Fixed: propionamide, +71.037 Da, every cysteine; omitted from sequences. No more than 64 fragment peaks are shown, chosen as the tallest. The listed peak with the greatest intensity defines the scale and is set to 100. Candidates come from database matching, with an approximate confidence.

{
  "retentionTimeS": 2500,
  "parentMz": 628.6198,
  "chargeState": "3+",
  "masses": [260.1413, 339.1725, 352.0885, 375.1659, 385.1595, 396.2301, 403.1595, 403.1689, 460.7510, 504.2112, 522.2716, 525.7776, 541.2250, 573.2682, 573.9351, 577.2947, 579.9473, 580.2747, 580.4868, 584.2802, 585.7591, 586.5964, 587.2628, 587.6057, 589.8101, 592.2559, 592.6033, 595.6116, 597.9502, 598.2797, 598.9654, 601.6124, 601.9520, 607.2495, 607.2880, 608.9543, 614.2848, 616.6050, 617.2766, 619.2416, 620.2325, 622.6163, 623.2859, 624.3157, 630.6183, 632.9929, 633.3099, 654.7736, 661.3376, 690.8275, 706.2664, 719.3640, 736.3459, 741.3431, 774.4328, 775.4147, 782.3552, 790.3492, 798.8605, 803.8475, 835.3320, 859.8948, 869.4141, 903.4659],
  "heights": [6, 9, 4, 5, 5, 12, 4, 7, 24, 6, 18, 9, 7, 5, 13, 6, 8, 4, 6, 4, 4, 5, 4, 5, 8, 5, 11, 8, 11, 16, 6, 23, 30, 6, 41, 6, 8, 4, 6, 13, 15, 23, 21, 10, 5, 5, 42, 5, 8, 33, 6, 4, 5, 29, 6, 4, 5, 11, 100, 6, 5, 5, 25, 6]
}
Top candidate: (fo)-MKDTDSEEEIREAFR (confidence 0.90)
Mods: formylation on the N-terminus | Chemical formula: C77H122N22O31S | Backbone bonds with an ion: 8 of 14 | Source protein: Calmodulin-1 (CALM1, P0DP23) | Location: 77-91 | Precursor neutral mass: 1882.838 Da
Fragment matches:
- 260.1413: a2
- 375.1659: a3
- 385.1595: b3-H2O
- 396.2301: y6 2+
- 403.1689: b3
- 460.7510: y7 2+
- 504.2112: b4
- 522.2716: y4
- 619.2416: b5
- 622.6163: precursor-H2O 3+
- 624.3157: y10-H2O 2+
- 633.3099: y10 2+
- 661.3376: y5-NH3
- 690.8275: y11 2+
- 706.2664: b6
- 741.3431: y12 2+
- 774.4328: y6-NH3
- 790.3492: y13-NH3 2+
- 798.8605: y13 2+
- 903.4659: y7-NH3

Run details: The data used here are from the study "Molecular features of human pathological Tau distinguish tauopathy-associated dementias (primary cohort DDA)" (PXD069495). Species sampled: Homo sapiens. Conditions of this sample: material: cerebral cortex; clinical group: chronic traumatic encephalopathy; extract: sarkosyl-insoluble fraction. Digestion protease: trypsin. Recorded on timsTOF Pro.